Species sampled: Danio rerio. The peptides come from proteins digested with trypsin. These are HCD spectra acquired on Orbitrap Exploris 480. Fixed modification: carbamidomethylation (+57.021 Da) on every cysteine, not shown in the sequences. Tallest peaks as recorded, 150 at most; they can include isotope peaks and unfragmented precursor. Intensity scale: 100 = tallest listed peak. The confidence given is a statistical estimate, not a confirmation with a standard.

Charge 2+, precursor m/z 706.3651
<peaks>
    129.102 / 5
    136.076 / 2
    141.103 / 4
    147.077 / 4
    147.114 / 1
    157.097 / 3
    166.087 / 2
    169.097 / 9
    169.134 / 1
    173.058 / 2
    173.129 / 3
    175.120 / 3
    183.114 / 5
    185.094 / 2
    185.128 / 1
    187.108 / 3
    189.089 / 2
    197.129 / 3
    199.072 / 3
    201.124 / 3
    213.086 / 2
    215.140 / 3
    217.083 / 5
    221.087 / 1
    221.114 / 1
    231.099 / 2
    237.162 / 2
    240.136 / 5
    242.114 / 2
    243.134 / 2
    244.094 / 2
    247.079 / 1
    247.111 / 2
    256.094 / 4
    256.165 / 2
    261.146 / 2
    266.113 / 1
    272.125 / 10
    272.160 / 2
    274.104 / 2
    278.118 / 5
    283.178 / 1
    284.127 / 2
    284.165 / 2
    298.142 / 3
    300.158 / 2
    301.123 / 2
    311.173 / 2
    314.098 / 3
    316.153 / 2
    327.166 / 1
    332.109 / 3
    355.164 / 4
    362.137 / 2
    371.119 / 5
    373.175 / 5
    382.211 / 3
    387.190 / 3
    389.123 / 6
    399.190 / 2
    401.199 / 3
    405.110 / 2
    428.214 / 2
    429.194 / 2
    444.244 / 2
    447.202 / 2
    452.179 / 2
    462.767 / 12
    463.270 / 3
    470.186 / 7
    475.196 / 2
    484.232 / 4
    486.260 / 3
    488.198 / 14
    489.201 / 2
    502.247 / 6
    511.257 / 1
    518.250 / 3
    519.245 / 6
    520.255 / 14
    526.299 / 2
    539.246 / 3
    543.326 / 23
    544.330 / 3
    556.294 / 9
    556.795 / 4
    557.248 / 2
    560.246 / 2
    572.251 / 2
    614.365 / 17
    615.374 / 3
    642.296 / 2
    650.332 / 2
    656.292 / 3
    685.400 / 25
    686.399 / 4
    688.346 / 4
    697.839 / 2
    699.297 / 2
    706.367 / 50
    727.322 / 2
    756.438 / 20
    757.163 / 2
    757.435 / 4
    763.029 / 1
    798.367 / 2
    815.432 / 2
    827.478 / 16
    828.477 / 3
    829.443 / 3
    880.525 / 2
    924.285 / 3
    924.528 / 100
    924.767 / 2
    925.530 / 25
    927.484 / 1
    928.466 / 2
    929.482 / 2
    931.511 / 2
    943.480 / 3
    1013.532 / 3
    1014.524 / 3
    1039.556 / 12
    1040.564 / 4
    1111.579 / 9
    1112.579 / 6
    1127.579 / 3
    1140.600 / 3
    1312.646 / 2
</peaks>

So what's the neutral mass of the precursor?
Neutral mass = 2 × (m/z − 1.00728) = 1410.716 Da.

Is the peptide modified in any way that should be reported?
None to report.

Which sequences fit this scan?
VGDTDPAAAAPGTIR (0.99)

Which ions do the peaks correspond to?
129.102 -> a2, 141.103 -> int PA-28, 157.097 -> b2, 169.097 -> int PA, 173.058 -> int GD, 175.120 -> y1, 185.094 -> int DP-28, 189.089 -> int DT-28, 197.129 -> int TI-18, 199.072 -> int DT-18, 213.086 -> int DP, 215.140 -> int TI, 217.083 -> int DT, 240.136 -> int PAA, 256.094 -> int GDT-18, 272.125 -> b3, 272.160 -> int GTI, 274.104 -> int GDT, 284.127 -> int DPA, 311.173 -> int PAAA, 314.098 -> int DTD-18, 327.166 -> int APGT, 332.109 -> int DTD, 355.164 -> b4-18, 373.175 -> b4, 382.211 -> int PAAAA, 462.767 -> y10^2+, 463.270 -> y10^2+ isotope, 470.186 -> b5-18, 488.198 -> b5, 489.201 -> b5 isotope, 526.299 -> y5-17, 543.326 -> y5, 544.330 -> y5 isotope, 614.365 -> y6, 615.374 -> y6 isotope, 656.292 -> b7, 685.400 -> y7, 686.399 -> y7 isotope, 697.839 -> prec-17^2+, 706.367 -> prec^2+, 727.322 -> b8, 756.438 -> y8, 757.435 -> y8 isotope, 798.367 -> b9, 827.478 -> y9, 828.477 -> y9 isotope, 924.528 -> y10, 925.530 -> y10 isotope, 1039.556 -> y11, 1040.564 -> y11 isotope, 1140.600 -> y12, 1312.646 -> y14

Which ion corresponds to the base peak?
The ion observed at m/z 924.528 is y10. It represents the last 10 residues (PAAAAPGTIR), charge 1+.

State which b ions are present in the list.
b2, b3, b4, b5, b7, b8 and b9.

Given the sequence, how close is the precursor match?
m/z calculated: 706.3624. Resulting error: +3.8 ppm.

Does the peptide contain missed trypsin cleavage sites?
No site was missed.